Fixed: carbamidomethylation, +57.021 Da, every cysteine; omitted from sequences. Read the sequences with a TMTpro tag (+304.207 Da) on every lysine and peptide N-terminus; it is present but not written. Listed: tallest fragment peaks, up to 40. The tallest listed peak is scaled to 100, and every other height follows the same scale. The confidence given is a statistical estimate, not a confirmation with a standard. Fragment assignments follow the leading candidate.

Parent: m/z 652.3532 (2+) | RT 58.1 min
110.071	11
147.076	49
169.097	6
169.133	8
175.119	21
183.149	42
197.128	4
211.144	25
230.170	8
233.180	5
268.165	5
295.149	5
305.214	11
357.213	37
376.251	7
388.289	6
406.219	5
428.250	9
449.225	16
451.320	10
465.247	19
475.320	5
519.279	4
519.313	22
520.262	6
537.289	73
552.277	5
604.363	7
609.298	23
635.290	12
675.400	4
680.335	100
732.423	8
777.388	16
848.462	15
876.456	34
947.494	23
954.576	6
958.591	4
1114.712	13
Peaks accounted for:
147.08 → y(1)
357.21 → y(3)
428.25 → y(4)
465.25 → b(1)
552.28 → b(2)
609.30 → b(3)
680.34 → b(4)
777.39 → b(5)
876.46 → b(6)
947.49 → b(7)
848.46 → a(6)
169.10 → internal AP
169.13 → internal PV-CO
183.15 → internal PL-CO
197.13 → internal PV
211.14 → internal PL
268.17 → internal APV
305.21 → intact tag
Proposed sequence: CSGAPVAPLQ
Reliability: very high
Lower-ranked matches: n/a
Formula: C50[13C]7H95N13[15N]2O17S; Mass error: -0.6 ppm; Matched intensity: 63%; Bond coverage: 8 of 9; Termini: one end was not made by the enzyme; Order taken from the database: P8-L9

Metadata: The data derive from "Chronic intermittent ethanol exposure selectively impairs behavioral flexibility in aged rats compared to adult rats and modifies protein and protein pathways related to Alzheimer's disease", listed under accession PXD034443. The sample is from Rattus norvegicus. Sample conditions: material: hippocampus; time: aged (70 weeks old at start); tmt mix: ethanol gavage and water gavage rats; fraction: 22. Proteins were proteolysed with trypsin. Spectra from Q Exactive HF.